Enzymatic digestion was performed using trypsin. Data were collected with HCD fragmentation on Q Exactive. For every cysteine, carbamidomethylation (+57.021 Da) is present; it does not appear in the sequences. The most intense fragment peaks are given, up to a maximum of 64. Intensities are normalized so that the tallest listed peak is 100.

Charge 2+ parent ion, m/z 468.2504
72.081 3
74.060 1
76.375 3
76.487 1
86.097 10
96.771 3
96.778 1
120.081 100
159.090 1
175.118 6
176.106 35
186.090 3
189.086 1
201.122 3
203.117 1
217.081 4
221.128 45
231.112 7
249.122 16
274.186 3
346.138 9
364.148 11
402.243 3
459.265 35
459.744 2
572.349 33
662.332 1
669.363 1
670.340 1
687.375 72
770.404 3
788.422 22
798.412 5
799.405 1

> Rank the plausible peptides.
FTDLGQVR (99%)

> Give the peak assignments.
y1+ = 175.118, y2+ = 274.186, y3+ = 402.243, y4+ = 459.265, y5+ = 572.349, y6+ = 687.375, y7+ = 788.422, b2+ = 249.122, b3+ = 364.148, y6-H2O+ = 669.363, b2-H2O+ = 231.112, b3-H2O+ = 346.138, a2+ = 221.128, internal TD-CO = 189.086, internal TD = 217.081, imm. V = 72.081, imm. T = 74.060, imm. L/I = 86.097, imm. F = 120.081

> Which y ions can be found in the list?
y1, y2, y3, y4, y5, y6 and y7.

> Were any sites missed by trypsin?
Missed sites: 0.

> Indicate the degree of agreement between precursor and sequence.
We calculate m/z 468.2509, so the error is -1.0 ppm.

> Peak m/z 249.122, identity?
The ion b2+ accounts for m/z 249.122: the first 2 residues (FT), charge 1+.